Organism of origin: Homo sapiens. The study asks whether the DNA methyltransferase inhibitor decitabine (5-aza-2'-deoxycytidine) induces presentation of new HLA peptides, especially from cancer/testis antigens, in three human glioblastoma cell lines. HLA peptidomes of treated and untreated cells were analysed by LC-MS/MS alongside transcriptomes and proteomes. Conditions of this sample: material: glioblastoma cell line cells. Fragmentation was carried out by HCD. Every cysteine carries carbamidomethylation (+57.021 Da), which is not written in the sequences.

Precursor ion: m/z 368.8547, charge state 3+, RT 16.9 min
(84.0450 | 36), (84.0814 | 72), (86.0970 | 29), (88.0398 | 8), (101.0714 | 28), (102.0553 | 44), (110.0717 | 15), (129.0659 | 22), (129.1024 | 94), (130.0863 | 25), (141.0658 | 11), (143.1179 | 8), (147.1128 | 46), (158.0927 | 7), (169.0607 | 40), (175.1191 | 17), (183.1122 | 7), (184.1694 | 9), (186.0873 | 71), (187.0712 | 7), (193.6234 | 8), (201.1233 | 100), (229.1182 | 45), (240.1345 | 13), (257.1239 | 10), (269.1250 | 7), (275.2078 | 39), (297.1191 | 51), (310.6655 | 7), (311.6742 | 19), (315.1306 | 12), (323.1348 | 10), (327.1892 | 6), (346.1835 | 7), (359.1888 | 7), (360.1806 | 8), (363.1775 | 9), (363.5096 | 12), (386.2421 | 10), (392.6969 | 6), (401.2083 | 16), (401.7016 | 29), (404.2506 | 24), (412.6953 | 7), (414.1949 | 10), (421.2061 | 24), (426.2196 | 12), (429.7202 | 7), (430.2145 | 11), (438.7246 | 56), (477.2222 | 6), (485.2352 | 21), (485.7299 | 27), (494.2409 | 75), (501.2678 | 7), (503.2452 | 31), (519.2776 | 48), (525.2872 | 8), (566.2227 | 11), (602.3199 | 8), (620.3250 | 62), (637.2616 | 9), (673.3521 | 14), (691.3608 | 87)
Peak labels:
147.1128	y(1) +K
275.2078	y(2) +K
404.2506	y(3) +E
519.2776	y(4) +D
620.3250	y(5) +T
310.6655	y(5)++
691.3608	y(6) +A
346.1835	y(6)++
438.7246	y(8)++ +GQ
503.2452	y(9)++ +E
229.1182	b(2) +VE
414.1949	b(4) +GQ
485.2352	b(5) +A
129.1024	y(1)-H2O
130.0863	y(1)-NH3
386.2421	y(3)-H2O
193.6234	y(3)-H2O++
501.2678	y(4)-H2O
602.3199	y(5)-H2O
673.3521	y(6)-H2O
401.2083	y(7)-H2O++
401.7016	y(7)-NH3++
429.7202	y(8)-H2O++
430.2145	y(8)-NH3++
494.2409	y(9)-H2O++
201.1233	a(2)
363.1775	precursor-NH3+++
158.0927	internal GQ-CO
169.0607	internal EG-H2O
186.0873	internal GQ
187.0712	internal EG
257.1239	internal GQA
297.1191	internal EGQ-H2O
315.1306	internal EGQ
84.0450	immonium E-H2O
84.0814	immonium K-NH3
88.0398	immonium D
101.0714	immonium Q
102.0553	immonium E
363.5096	precursor-NH3+++ isotope
Interpretation: VEGQATDEKK
Certainty: 90%
Formula: C45H77N13O19
Calculated mass: 1103.5459 Da
Precursor error: -3.3 ppm
Matched intensity: 81%
Bonds covered: 8 of 9
Protein match: SWI/SNF complex subunit SMARCC2 (SMARCC2, Q8TAQ2)
Position in protein: 761-770
Measured neutral mass: 1103.542 Da
Residues whose order the peaks leave open: G3-Q4